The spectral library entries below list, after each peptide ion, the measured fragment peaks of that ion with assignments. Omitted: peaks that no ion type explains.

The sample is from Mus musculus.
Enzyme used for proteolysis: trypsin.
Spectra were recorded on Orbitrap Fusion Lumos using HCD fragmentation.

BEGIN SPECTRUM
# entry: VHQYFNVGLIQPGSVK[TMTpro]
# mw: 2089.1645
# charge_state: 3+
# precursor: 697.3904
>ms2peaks
mz 101.071; height 7; annotation imm(Q)
mz 110.071; height 22; annotation imm(H)
mz 120.081; height 12; annotation imm(F)
mz 136.075; height 6; annotation imm(Y)
mz 155.082; height 9; annotation int PG
mz 224.103; height 5; annotation int PGS-H2O
mz 237.135; height 12; annotation b_2
mz 242.114; height 8; annotation int PGS
mz 242.150; height 10; annotation int IQ
mz 305.214; height 18; annotation intact tag
mz 365.193; height 18; annotation b_3
mz 387.246; height 6; annotation y_5-H2O 2+
mz 396.251; height 26; annotation y_5 2+
mz 451.277; height 11; annotation y_6-H2O 2+
mz 451.320; height 100; annotation y_1
mz 528.257; height 10; annotation b_4
mz 550.388; height 22; annotation y_2
mz 637.421; height 18; annotation y_3
mz 675.327; height 9; annotation b_5
mz 694.442; height 26; annotation y_4
mz 789.369; height 27; annotation b_6
mz 791.495; height 86; annotation y_5
mz 888.437; height 16; annotation b_7
mz 902.528; height 11; annotation y_6-NH3
mz 928.435; height 7; annotation b_8-NH3
mz 945.458; height 45; annotation b_8
mz 1030.550; height 7; annotation a_9
mz 1041.516; height 5; annotation b_9-NH3
mz 1058.543; height 34; annotation b_9
mz 1171.623; height 8; annotation b_10
END SPECTRUM
How sure: fairly high, 90%